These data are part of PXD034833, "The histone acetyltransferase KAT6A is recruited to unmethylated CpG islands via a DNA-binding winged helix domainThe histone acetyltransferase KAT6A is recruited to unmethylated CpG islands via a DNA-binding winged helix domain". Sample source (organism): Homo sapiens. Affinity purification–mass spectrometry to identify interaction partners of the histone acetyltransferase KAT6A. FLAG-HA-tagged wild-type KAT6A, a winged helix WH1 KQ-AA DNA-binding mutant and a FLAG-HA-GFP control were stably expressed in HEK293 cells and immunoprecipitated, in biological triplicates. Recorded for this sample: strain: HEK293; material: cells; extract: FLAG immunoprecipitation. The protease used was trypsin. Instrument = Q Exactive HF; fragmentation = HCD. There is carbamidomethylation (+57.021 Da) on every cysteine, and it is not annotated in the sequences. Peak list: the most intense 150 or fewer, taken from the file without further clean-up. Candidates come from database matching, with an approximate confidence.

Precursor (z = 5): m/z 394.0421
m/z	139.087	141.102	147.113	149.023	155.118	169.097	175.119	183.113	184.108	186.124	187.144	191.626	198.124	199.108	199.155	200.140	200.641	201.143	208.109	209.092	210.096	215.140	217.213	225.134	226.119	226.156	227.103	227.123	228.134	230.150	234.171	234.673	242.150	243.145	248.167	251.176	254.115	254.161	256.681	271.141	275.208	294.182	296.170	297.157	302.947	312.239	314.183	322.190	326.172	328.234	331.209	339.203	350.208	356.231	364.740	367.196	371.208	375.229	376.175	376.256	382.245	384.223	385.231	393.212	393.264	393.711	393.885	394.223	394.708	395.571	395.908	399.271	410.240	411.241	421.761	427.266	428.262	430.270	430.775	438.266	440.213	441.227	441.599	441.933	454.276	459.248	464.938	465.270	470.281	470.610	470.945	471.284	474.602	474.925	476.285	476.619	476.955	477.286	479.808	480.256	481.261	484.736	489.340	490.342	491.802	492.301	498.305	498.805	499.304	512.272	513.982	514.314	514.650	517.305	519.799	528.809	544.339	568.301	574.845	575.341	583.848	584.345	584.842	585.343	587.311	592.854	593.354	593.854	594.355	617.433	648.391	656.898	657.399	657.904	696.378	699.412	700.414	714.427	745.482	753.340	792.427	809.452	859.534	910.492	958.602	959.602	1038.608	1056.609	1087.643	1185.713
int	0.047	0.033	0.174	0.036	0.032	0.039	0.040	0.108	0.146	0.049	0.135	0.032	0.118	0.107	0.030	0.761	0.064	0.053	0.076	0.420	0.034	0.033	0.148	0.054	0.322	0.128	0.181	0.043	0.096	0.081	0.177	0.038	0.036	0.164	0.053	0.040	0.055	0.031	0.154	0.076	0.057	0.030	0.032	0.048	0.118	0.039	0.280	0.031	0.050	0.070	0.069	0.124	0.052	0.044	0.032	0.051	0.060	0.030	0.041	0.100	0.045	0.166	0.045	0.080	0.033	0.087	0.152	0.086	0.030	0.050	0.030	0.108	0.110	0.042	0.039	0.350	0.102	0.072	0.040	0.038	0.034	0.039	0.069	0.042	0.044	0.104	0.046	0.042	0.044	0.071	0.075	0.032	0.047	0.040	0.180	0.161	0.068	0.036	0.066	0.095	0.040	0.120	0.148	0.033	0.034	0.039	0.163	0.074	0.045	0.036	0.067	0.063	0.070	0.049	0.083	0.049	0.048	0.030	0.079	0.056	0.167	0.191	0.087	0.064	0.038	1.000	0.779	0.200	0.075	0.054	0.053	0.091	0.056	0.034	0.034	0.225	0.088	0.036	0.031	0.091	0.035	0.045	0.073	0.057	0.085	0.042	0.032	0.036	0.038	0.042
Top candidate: AKNILNKPEVNQKLTKK
Posterior probability: 0.99
Chemical formula: C87H156N26O25; Monoisotopic mass: 1965.1735 Da; Precursor mass error: +0.3 ppm; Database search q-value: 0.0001; Organism: Homo sapiens; Measured neutral mass: 1965.174 Da
Fragment assignments: y10^2 592.854 | y10^2 M+1 593.354 | b2 200.140 | internal PE-H2O 209.092 | b4 427.266 | b3 314.183 | y10^2 M+2 593.854 | y10-NH3^2 584.345 | internal PE 227.103 | y12^3 476.285 | y1 147.113 | y10-H2O^2 583.848 | internal KN 243.145 | y12^3 M+1 476.619 | y4 489.340 | internal LT-CO 187.144 | internal KP 226.156 | b4-NH3 410.240 | b2-NH3 183.113 | a4 399.271 | internal PE-CO 199.108 | y3 376.256 | internal NI 228.134 | y11^2 656.898 | y10-NH3^2 M+1 584.842 | y8 958.602 | internal TK 230.150 | y10^2 M+3 594.355 | y7 859.534 | y7^2 430.270 | y13^3 M+2 514.650 | y12^3 M+2 476.955 | y13^3 513.982 | y8^2 479.808 | y10-NH3^2 M+2 585.343 | y13^3 M+1 514.314 | y2 275.208 | y11^2 M+1 657.399 | y5 617.433 | b2 M+1 201.143 | y11-NH3^2 648.391 | internal PEV 326.172 | b3-NH3 297.157 | internal KNI 356.231 | b4-NH3 M+1 411.241 | y8 M+1 959.602 | y7^2 M+1 430.775 | precursor^4 492.301 | y7-NH3^2 421.761 | y9 1087.643 | y11^3 438.266 | y12^3 M+3 477.286 | internal PEVN 440.213 | internal PE-H2O M+1 210.096 | y11^2 M+2 657.904 | y4 M+1 490.342 | internal LT 215.140 | b3-H2O 296.170 | y6-NH3^2 364.740 | y6 745.482